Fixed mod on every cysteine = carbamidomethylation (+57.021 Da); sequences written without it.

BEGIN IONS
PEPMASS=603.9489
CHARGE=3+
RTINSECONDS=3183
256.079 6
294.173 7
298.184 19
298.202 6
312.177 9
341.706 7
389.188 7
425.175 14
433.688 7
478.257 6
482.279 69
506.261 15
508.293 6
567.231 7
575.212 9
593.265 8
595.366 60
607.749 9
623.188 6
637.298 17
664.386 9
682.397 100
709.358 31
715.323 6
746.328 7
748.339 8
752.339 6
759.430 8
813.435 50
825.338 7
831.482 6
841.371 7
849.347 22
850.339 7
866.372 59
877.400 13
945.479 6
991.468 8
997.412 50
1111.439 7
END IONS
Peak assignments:
| m/z | ion |
|---|---|
| 312.18 | y2+ |
| 482.28 | y4+ |
| 595.37 | y5+ |
| 298.18 | y5++ |
| 682.40 | y6+ |
| 341.71 | y6++ |
| 813.44 | y7+ |
| 841.37 | y14++ |
| 506.26 | b4+ |
| 637.30 | b5+ |
| 866.37 | b7+ |
| 433.69 | b7++ |
| 997.41 | b8+ |
| 664.39 | y6-H2O+ |
| 389.19 | b3-H2O+ |
| 849.35 | b7-NH3+ |
| 425.18 | b7-NH3++ |
| 1111.44 | b9-NH3+ |
Possible peptides:
- KYDVMNDMMSLGIHR | 99%
Mods: none
Calculated monoisotopic mass: 1808.8372 Da
Mass error: -6.8 ppm
Explained intensity: 74%
Cleavages seen: 9 of 14
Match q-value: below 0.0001
Protein match: 2-methoxy-6-polyprenyl-1,4-benzoquinol methylase, mitochondrial (COQ5, Q5HYK3)
Taxon: Homo sapiens
Measured neutral mass: 1808.825 Da
Residues whose order the peaks leave open: Y2-V4, N6-D7, G12-I13, H14-R15

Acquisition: organism=Homo sapiens. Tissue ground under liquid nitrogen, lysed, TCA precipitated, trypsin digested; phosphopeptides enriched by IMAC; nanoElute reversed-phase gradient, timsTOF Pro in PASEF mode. The protein sample was treated with trypsin for digestion.